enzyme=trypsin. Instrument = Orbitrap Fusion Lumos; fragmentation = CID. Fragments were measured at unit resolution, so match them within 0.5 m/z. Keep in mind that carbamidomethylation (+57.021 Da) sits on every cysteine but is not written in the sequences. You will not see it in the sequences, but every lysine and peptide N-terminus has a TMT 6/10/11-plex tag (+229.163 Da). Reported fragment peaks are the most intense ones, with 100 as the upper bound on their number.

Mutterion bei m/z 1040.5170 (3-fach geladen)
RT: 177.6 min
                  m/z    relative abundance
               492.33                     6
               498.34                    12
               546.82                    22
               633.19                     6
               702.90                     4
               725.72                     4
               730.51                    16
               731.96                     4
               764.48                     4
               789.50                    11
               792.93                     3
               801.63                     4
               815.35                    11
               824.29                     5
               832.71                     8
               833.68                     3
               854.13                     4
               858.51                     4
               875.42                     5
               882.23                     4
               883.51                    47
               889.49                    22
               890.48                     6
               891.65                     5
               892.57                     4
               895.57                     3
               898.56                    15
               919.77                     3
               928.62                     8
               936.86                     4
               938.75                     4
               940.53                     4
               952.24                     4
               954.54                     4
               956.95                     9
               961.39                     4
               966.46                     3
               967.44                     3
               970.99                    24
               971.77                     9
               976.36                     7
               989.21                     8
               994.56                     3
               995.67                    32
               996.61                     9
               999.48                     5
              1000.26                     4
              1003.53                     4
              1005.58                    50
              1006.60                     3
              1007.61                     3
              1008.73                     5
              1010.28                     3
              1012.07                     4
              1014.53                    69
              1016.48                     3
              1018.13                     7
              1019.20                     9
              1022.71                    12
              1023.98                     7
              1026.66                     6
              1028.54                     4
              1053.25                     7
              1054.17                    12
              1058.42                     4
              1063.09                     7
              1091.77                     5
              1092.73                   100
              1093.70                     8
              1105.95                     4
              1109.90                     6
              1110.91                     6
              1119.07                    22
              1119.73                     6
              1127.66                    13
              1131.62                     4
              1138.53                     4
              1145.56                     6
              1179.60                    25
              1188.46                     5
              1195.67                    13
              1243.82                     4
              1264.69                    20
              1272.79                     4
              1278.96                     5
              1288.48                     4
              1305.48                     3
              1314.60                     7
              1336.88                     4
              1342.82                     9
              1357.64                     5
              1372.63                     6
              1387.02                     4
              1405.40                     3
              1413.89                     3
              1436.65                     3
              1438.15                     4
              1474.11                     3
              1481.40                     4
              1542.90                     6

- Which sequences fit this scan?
  FDIYDPFHPTDEAYSPPPAPEQK
Certainty: confident, 99%

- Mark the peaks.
  1092.73: y(8)+, 1014.53: b(15)++, 1005.58: b(15)-H2O++, 883.51: b(5)+, 995.67: y(7)+, 1179.60: y(9)+, 970.99: b(14)++, 889.49: b(13)++, 1119.07: y(18)++, 546.82: y(8)++, 1264.69: b(8)+, 730.51: y(4)+, 898.56: y(6)+, 1195.67: b(19)++, 1127.66: b(7)+, 1054.17: b(16)-H2O++, 498.34: y(7)++, 789.50: b(11)++, 996.61: y(7)+ 13C, 1342.82: y(10)+, 928.62: y(15)++, 1093.70: y(8)+ 13C, 1063.09: b(16)++, 492.33: b(2)+, 1542.90: y(12)+, 801.63: y(5)+, 1413.89: y(11)+

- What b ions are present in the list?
  b2, b5, b7, b8, b11, b13, b14, b15, b16 and b19.

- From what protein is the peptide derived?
  Splicing factor, arginine/serine-rich 19 (SCAF1, Q9H7N4), residues 225 to 247.

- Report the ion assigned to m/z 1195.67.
  What appears at m/z 1195.67 is b(19)++, namely the first 19 residues (FDIYDPFHPTDEAYSPPPA), charge 2+.